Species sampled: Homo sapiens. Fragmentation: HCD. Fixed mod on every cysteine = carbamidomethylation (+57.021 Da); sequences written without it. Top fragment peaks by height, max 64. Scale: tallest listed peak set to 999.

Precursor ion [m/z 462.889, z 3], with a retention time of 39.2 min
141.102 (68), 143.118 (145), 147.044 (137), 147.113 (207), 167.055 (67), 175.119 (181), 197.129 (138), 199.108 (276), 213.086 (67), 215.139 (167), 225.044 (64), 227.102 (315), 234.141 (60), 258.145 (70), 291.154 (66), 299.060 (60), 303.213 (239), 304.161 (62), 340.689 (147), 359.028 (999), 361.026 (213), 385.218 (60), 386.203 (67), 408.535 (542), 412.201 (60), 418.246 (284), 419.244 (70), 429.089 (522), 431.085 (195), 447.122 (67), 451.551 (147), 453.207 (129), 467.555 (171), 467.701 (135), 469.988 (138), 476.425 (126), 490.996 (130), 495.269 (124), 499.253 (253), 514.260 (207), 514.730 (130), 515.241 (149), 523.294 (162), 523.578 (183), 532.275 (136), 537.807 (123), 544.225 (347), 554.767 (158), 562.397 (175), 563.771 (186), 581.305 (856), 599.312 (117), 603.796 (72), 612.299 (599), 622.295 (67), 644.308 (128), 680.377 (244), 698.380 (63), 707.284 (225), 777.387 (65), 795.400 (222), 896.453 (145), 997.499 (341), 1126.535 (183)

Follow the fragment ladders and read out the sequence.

The precursor ion (m/z 462.889, charge 3+) has a neutral mass of 1385.645 Da.

y ladder, starting at 19.018 for water plus a proton, read from the C-terminus:
y1 147.113: +128.095 = K
y2 303.213: +156.100 = R
y3 418.246: +115.033 = D
y4 581.305: +163.059 = Y
y5 680.377: +99.072 = V
y6 795.400: +115.023 = D
y7 896.453: +101.053 = T
y8 997.499: +101.046 = T
y9 1126.535: +129.036 = E
MH+ minus the last y ion: 260.12 = perhaps L/I + M(+15.99), or P + Y (order unknown)

That gives [260.12]ETTDVYDRK; these steps do not settle the rest.

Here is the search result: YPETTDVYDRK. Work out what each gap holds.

- YP: calculated 260.116, observed 260.12
The whole peptide comes to 1385.646 Da, against 1385.645 measured.

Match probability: 99%
Fragment ions:
147.113: y1
303.213: y2
418.246: y3
581.305: y4
291.154: y4^2
680.377: y5
340.689: y5^2
795.400: y6
896.453: y7
997.499: y8
499.253: y8^2
1126.535: y9
563.771: y9^2
612.299: y10^2
408.535: y10^3
707.284: b6
777.387: y6-18
554.767: y9-18^2
544.225: internal PETTD